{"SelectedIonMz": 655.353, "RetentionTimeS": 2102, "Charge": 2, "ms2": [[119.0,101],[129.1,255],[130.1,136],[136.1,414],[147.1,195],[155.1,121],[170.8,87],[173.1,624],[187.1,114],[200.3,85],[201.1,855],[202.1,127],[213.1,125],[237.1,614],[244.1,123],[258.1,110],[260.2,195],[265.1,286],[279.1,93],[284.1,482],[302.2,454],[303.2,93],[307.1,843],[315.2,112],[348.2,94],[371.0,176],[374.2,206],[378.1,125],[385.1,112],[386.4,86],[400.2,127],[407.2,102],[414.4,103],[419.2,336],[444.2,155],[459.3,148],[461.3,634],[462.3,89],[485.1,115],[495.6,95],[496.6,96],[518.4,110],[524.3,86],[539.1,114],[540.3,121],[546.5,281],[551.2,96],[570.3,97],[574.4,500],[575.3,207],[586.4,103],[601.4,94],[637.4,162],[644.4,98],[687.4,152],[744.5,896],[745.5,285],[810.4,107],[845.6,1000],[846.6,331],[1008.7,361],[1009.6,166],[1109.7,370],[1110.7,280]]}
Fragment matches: y1-H2O (129.1); Y immonium (136.1); y1 (147.1); a2 (173.1); b2 (201.1); y2 (260.2); b3-H2O (284.1); b3 (302.2); y3 (374.2); y4 (461.3); y4 iso1 (462.3); y5 (574.4); y5 iso1 (575.3); y6 (687.4); y7 (744.5); y7 iso1 (745.5); y8 (845.6); y8 iso1 (846.6); y9 (1008.7); y9 iso1 (1009.6); y10 (1109.7); y10 iso1 (1110.7)
Leading candidate: AETYTGIISNIK
Assignment confidence: 99%
Monoisotopic mass: 1308.6925 Da; Matched intensity: 58%; Cleavages seen: 10 of 11; Order not fixed by the main ion series: A1-E2

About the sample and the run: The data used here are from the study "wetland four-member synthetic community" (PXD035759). Experimental condition: organism: Ruminiclostridium cellulolyticum + Desulfovibrio vulgaris + Methanospirillum hungatei + Methanosaeta concilii; strain: H10 + Hildenborough + JF-1 + GP6; material: cells (quad-culture cell pellet); medium: modified VM medium with 10 g/L cellulose. Digestion enzyme: trypsin. Instrument: LTQ Orbitrap Elite (fragmentation by HCD). Fragments were measured at unit resolution, so match them within 0.5 m/z.